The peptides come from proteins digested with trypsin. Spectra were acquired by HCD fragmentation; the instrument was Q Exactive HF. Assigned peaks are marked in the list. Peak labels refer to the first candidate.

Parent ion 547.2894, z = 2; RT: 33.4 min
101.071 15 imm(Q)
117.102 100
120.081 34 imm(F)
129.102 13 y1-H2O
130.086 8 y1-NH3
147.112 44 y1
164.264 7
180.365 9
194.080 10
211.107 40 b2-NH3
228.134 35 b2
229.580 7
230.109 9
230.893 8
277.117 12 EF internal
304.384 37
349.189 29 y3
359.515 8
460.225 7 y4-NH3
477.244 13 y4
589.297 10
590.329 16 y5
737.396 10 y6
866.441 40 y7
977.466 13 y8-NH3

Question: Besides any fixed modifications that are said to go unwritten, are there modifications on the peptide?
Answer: None to report.

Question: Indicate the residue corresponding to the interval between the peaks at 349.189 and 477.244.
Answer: Gap 128.055: glutamine (Q), residue mass 128.059.

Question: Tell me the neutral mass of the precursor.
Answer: Mass (neutral) 1092.564 Da, computed as (m/z − 1.00728) × 2.

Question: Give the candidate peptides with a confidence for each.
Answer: {"VQEFLQAMK": "almost certain"}

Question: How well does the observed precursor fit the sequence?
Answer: Compared with the calculated m/z (547.2892), the error amounts to +0.4 ppm.